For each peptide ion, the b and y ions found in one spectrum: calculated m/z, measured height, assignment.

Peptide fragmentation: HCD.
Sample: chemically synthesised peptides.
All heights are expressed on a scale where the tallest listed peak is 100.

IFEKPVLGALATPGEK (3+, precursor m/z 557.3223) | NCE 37
147.113 4 y(1)
215.618 2 y(4)^2
261.160 13 b(2)
276.155 5 y(2)
333.177 11 y(3)
390.202 4 b(3)
430.230 100 y(4)
478.284 1 b(9)^2
518.297 3 b(4)
531.277 23 y(5)
576.835 2 y(12)^2
602.314 28 y(6)
615.350 2 b(5)
640.882 2 y(13)^2
714.419 7 b(6)
715.398 13 y(7)
786.436 4 y(8)
827.503 1 b(7)
843.457 15 y(9)
884.524 4 b(8)
955.561 8 b(9)
956.541 8 y(10)
1055.609 1 y(11)
1152.662 7 y(12)

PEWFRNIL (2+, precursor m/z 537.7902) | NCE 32
132.102 7 y(1)
227.103 38 b(2)
245.186 3 y(2)
413.182 4 b(3)
415.701 11 b(6)^2
472.243 6 b(7)^2
515.330 8 y(4)
662.398 29 y(5)
716.352 2 b(5)
830.394 19 b(6)
848.478 100 y(6)
943.478 5 b(7)
977.520 65 y(7)

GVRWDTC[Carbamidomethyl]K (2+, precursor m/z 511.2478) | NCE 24
147.113 46 y(1)
157.097 5 b(2)
307.143 22 y(2)
313.198 9 b(3)
358.180 6 b(6)^2
408.191 83 y(3)
438.195 4 b(7)^2
499.278 3 b(4)
523.218 5 y(4)
614.305 100 b(5)
709.297 10 y(5)
715.352 31 b(6)
865.398 3 y(6)
875.383 56 b(7)

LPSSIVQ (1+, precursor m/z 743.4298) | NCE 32
147.076 16 y(1)
211.144 12 b(2)
246.145 26 y(2)
298.176 15 b(3)
385.208 100 b(4)
498.292 59 b(5)
597.361 37 b(6)
630.346 29 y(6)

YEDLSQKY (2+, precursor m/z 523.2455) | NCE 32
182.081 22 y(1)
293.113 76 b(2)
310.176 78 y(2)
408.140 70 b(3)
438.235 12 y(3)
521.224 5 b(4)
525.267 53 y(4)
608.256 4 b(5)
638.351 28 y(5)
753.378 100 y(6)
864.410 15 b(7)
882.420 45 y(7)

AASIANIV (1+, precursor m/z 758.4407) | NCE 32
143.081 25 b(2)
230.114 100 b(3)
231.170 30 y(2)
343.198 92 b(4)
414.235 53 b(5)
416.250 9 y(4)
528.278 70 b(6)
641.362 86 b(7)

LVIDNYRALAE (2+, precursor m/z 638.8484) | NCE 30
148.060 17 y(1)
213.160 63 b(2)
219.098 21 y(2)
326.244 3 b(3)
437.743 1 b(7)^2
441.271 2 b(4)
532.772 3 y(9)^2
559.320 5 y(5)
722.383 10 y(6)
836.426 25 y(7)
874.478 3 b(7)
945.515 10 b(8)
951.453 56 y(8)
1058.599 10 b(9)
1064.537 100 y(9)
1129.636 4 b(10)
1163.605 7 y(10)

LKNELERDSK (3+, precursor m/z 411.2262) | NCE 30
147.113 13 y(1)
234.145 85 y(2)
242.186 16 b(2)
374.203 11 y(6)^2
495.746 100 y(8)^2
499.767 21 b(8)^2
505.273 10 y(4)
559.794 73 y(9)^2
634.315 21 y(5)
747.400 33 y(6)
876.442 16 y(7)
990.485 16 y(8)

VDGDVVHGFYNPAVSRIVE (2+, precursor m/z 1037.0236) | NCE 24
148.060 1 y(1)
215.103 1 b(2)
272.124 2 b(3)
387.151 13 b(4)
486.219 22 b(5)
516.314 2 y(4)
585.288 17 b(6)
603.346 18 y(5)
702.414 4 y(6)
722.347 43 b(7)
744.883 59 y(13)^2
773.452 2 y(7)
779.368 11 b(8)
794.418 24 y(14)^2
843.952 22 y(15)^2
857.421 5 b(16)^2
870.504 24 y(8)
901.465 3 y(16)^2
913.963 22 b(17)^2
926.437 15 b(9)
929.976 100 y(17)^2
963.497 62 b(18)^2
984.547 15 y(9)
987.489 8 y(18)^2
1089.500 10 b(10)
1147.611 15 y(10)
1203.543 12 b(11)
1294.679 9 y(11)
1351.700 42 y(12)
1371.633 2 b(13)
1470.701 5 b(14)
1488.759 21 y(13)
1587.828 4 y(14)

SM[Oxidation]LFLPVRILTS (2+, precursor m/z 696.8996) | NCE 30
207.098 9 y(2)
235.075 59 b(2)
348.159 51 b(3)
480.770 12 b(8)^2
495.227 22 b(4)
537.312 6 b(9)^2
589.367 5 y(5)
608.311 8 b(5)
688.435 3 y(6)
785.488 100 y(7)
898.572 39 y(8)
960.534 4 b(8)
1045.641 36 y(9)
1073.618 4 b(9)
1158.724 30 y(10)
1186.702 6 b(10)

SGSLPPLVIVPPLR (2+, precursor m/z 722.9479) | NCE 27
232.093 6 b(3)
345.177 2 b(4)
442.230 2 b(5)
482.309 10 y(4)
502.337 2 y(9)^2
550.863 100 y(10)^2
581.377 3 y(5)
607.405 1 y(11)^2
694.461 6 y(6)
751.435 2 b(8)
793.529 3 y(7)
864.519 1 b(9)
963.587 2 b(10)
1003.666 9 y(9)
1100.719 25 y(10)